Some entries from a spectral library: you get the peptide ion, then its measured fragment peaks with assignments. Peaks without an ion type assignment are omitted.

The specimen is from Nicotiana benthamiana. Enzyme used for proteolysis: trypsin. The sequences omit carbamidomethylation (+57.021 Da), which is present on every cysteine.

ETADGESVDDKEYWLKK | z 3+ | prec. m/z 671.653
231.095	11	b2
488.203	9	int(DDKE)
612.821	13	y9++
705.877	36	y11++
737.440	7	y5
761.877	5	y12-NH3++
770.385	16	y12++
848.476	12	y6-H2O
856.426	16	y14++
882.927	16	y15-H2O++
994.574	7	y7
1410.723	56	y11
1596.809	59	y13
1782.852	100	y15
Confidence: firm, 99%

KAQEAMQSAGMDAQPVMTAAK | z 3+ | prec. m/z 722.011
229.123	5	b4++
315.127	5	int(DAQ)
390.227	5	y4
457.238	4	b4
501.737	17	b10++
528.277	8	b5
610.293	18	y12++
615.758	7	b12-H2O++
624.770	7	b12++
659.307	5	b6
660.287	14	b13++
717.395	100	y7
724.325	12	b14++
787.383	5	b7
827.451	4	y8-H2O
845.456	8	y8
874.407	6	b8
964.933	5	b19-H2O++
1031.514	9	y10
1219.565	8	y12
Confidence: firm, 99%